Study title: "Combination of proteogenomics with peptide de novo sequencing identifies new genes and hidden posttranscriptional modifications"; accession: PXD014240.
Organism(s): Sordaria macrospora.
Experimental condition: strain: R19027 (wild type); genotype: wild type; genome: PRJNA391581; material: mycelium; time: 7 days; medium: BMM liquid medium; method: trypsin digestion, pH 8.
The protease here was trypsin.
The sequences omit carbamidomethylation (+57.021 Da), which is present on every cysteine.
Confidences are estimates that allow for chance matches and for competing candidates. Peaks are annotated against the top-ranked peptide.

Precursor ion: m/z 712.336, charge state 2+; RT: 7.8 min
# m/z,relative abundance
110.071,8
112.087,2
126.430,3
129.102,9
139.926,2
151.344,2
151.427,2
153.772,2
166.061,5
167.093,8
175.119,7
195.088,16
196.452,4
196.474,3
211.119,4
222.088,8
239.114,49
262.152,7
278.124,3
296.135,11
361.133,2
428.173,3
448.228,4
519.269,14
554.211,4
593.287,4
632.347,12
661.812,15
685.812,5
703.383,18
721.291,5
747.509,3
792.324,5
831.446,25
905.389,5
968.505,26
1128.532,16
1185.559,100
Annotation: 175.119 y1 +R | 262.152 y2 +S | 448.228 y3 +W | 519.269 y4 +A | 632.347 y5 +I | 703.383 y6 +A | 831.446 y7 +Q | 968.505 y8 +H | 1128.532 y9 +C | 1185.559 y10 +G | 593.287 y10++ | 661.812 y11++ +H | 239.114 b2 +TH | 296.135 b3 +G | 721.291 b6 +CHQ | 792.324 b7 +A | 905.389 b8 +I | 278.124 b3-H2O | 211.119 a2 | 167.093 internal HG-CO | 195.088 internal HG | 110.071 H immonium | 112.087 R-NH3 immonium
Rank 1: THGCHQAIAWSR [very high, 99%]
PTMs: only the fixed ones; Theoretical neutral mass: 1422.6575 Da; Protein's organism: Sordaria macrospora; Precursor neutral mass: 1422.657 Da; Order not fixed by the main ion series: none